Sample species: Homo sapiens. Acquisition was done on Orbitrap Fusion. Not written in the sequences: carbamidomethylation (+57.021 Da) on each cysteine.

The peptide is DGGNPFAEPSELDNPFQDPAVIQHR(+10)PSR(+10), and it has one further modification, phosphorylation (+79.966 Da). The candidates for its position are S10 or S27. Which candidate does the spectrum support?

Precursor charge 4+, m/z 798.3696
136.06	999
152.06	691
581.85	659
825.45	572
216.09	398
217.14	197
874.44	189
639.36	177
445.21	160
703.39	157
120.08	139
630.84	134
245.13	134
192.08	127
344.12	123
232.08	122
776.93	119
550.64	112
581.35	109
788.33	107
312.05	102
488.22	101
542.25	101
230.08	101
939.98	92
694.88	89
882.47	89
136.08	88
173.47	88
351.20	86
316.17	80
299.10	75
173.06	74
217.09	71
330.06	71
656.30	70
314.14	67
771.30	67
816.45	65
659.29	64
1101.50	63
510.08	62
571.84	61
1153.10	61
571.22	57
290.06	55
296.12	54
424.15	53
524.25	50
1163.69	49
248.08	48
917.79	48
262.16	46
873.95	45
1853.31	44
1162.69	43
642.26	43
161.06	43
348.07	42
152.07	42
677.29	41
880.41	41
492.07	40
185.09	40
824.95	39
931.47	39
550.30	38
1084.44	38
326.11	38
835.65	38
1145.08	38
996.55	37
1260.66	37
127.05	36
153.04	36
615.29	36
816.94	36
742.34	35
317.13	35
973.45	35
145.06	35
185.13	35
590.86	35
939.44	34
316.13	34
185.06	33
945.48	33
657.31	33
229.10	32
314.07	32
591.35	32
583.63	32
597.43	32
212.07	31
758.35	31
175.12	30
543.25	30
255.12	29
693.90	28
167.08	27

Evidence: y10++ at 630.84, y14++ at 874.44 and y6+ at 880.41. Fits S27. Does not fit S10. Result: site S27, DGGNPFAEPSELDNPFQDPAVIQHR(+10)PS(ph)R(+10).

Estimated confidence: high, 99%
What each peak is: {"120.08": "imm F", "145.06": "a2+", "167.08": "internal PS-H2O", "173.06": "b2+", "185.09": "internal PS", "185.13": "y1+", "212.07": "b3-H2O+", "216.09": "y3-H2O++", "217.09": "internal SE", "217.14": "internal PF-CO", "229.10": "internal GGN", "230.08": "b3+", "245.13": "internal PF", "296.12": "internal EPS-H2O", "314.14": "internal EPS", "316.13": "a4+", "316.17": "internal PFA", "326.11": "b4-H2O+", "344.12": "b4+", "351.20": "y3-H3PO4+", "424.15": "b5-NH3+", "445.21": "internal PFAE", "488.22": "internal PFQD", "542.25": "internal PSELD", "543.25": "internal PSELD isotope", "571.22": "b6-NH3+", "581.85": "y10-H3PO4++", "615.29": "y4+", "630.84": "y10++", "639.36": "y11-H3PO4++", "642.26": "b7-NH3+", "656.30": "internal PSELDN", "657.31": "internal PSELDN isotope", "659.29": "b7+", "703.39": "y12-H3PO4++", "771.30": "b8-NH3+", "776.93": "y13-H3PO4++", "788.33": "b8+", "825.45": "y14-H3PO4++", "874.44": "y14++", "880.41": "y6+", "882.47": "y15-H3PO4++", "931.47": "y15++", "939.98": "y16-H3PO4++", "1084.44": "b11-NH3+", "1153.10": "y20-H3PO4++", "1162.69": "y10-H3PO4+", "1163.69": "y10-H3PO4+ isotope", "1260.66": "y10+"}